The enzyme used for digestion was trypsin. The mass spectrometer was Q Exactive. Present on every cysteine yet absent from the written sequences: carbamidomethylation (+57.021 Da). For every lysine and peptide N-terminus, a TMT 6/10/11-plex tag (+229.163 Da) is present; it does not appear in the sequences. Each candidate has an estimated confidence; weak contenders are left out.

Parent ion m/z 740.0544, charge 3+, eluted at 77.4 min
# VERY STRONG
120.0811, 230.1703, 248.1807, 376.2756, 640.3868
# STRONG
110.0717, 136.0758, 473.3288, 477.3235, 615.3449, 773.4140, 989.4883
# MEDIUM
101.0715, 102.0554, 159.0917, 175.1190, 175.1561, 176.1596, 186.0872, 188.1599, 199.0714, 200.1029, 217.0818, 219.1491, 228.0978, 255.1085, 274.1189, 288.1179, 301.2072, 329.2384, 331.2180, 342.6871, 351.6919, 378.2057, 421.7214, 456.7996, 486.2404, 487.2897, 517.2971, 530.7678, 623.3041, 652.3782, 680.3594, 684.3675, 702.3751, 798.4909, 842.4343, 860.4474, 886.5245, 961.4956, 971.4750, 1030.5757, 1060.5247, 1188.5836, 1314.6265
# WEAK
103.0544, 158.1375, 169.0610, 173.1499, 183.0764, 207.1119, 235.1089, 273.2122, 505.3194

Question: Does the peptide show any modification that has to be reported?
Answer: No, nothing to report.

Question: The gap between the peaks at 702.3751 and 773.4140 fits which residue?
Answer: Subtraction gives 71.0389, which matches the residue mass of alanine (A) (71.0371).

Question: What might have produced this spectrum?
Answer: AWQSASEAQGSFVYTK, probability 0.99

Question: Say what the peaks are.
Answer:
whole tag: 230.1703
imm(F): 120.0811
y(3): 640.3868
y(1): 376.2756
y(2): 477.3235
imm(Y): 136.0758
b(5): 773.4140
b(7): 989.4883
b(3): 615.3449
b(8): 1060.5247
imm(E): 102.0554
b(6): 860.4474
b(4): 702.3751
internal SE: 217.0818
internal SE-H2O: 199.0714
b(1): 301.2072
b(2): 487.2897
internal AQ: 200.1029
imm(Q): 101.0715
b(6)-H2O: 842.4343
y(7): 1030.5757
y(5): 886.5245
b(4)-H2O: 684.3675
imm(W): 159.0917
b(7)-H2O: 971.4750
a(7): 961.4956
b(9): 1188.5836
internal QG: 186.0872
internal ASE: 288.1179
b(11)-H2O: 1314.6265
internal SF-CO: 207.1119
internal SF: 235.1089
a(1): 273.2122

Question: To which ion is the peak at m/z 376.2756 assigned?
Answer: The ion observed at m/z 376.2756 is y(1). It represents the last residue (K), charge 1+.

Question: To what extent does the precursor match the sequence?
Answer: The theoretical value, m/z 740.0563, yields a relative error of -2.6 ppm.